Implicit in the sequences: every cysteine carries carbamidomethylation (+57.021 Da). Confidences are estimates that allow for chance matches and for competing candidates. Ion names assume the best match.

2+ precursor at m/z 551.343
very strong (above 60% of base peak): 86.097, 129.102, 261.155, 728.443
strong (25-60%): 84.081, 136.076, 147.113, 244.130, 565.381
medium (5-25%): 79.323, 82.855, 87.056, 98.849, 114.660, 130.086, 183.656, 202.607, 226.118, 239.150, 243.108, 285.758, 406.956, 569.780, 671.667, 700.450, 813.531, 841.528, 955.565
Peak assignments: 147.11 y1 +K, 261.16 y2 +N, 565.38 b5, 728.44 b6 +Y, 841.53 b7 +I, 955.57 b8 +N, 129.10 y1-H2O, 130.09 y1-NH3, 244.13 y2-NH3, 239.15 b2-NH3, 700.45 a6, 813.53 a7, 84.08 immonium K-NH3, 86.10 immonium L/I, 87.06 immonium N, 136.08 immonium Y
Sequence: VRPVLYINK (near certain)
PTMs: none
Formula: C52H88N14O12
Monoisotopic mass: 1100.6706 Da
Explained intensity: 86%
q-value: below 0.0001
Protein: Elongation factor 2 (fusA, A0A060HQK7)
Residues: 171-179
Protein's organism: Nitrososphaera viennensis
Precursor neutral mass: 1100.671 Da
Stretches of unproven order: V1-L5

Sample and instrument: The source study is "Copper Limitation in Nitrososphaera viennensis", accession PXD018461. Sample from Nitrososphaera viennensis EN76. Sample conditions: strain: EN76; material: cells; treatment: copper limitation (TETA chelator); time: 13 days; extract: TRIzol protein extract. Digestion enzyme: trypsin. Spectrometer: Q Exactive Plus. The software merged each recognised isotope cluster into one peak at charge 1.